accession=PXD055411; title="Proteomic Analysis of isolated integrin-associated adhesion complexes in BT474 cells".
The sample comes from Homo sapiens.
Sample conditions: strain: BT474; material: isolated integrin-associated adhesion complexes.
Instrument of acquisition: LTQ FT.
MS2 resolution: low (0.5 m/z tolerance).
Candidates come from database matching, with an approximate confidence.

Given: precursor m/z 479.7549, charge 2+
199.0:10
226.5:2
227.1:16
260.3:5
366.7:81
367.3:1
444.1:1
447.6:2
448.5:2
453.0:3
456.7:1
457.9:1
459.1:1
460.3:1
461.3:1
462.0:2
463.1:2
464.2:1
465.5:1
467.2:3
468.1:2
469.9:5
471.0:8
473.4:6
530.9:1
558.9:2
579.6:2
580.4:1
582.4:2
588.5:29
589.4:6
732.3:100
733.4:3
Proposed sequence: IP(ox)K(ox)T(ph)FLK - weak
Measured neutral mass: 957.495 Da
Assigned peaks: 732.3 (y5); 366.7 (y5^2); 588.5 (y4); 227.1 (b2); 199.0 (a2); 471.0 (precursor-H2O^2); 589.4 (y4+i); 260.3 (y2); 733.4 (y5+i)